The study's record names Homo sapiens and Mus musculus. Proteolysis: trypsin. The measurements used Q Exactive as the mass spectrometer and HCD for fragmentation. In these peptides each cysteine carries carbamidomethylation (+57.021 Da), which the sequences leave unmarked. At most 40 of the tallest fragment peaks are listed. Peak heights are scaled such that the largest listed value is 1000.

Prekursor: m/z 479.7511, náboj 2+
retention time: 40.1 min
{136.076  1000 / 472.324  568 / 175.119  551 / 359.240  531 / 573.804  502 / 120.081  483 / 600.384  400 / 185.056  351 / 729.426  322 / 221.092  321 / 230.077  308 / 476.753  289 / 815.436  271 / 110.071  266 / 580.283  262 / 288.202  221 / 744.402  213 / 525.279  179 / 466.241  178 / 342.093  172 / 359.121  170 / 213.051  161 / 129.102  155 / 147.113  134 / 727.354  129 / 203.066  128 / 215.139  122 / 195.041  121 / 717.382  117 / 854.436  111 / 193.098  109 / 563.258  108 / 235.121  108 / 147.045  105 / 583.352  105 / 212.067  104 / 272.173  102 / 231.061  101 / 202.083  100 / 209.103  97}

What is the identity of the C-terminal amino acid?
Arginine, i.e. R.

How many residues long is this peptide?
8 residues long.

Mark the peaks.
y1 175.12, y2 288.20, y3 359.24, y4 472.32, y5 600.38, y6 729.43, b2 230.08, b3 359.12, y5-NH3 583.35, b2-H2O 212.07, b2-NH3 213.05, b3-NH3 342.09, a2 202.08

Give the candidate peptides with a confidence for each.
DNEQLALR, almost certain, 99%

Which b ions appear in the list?
b2 and b3.

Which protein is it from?
von Willebrand factor A domain-containing protein 5B2 (VWA5B2, Q8N398, Homo sapiens), residues 897 to 904; the same sequence is also encoded elsewhere (other genes: 1).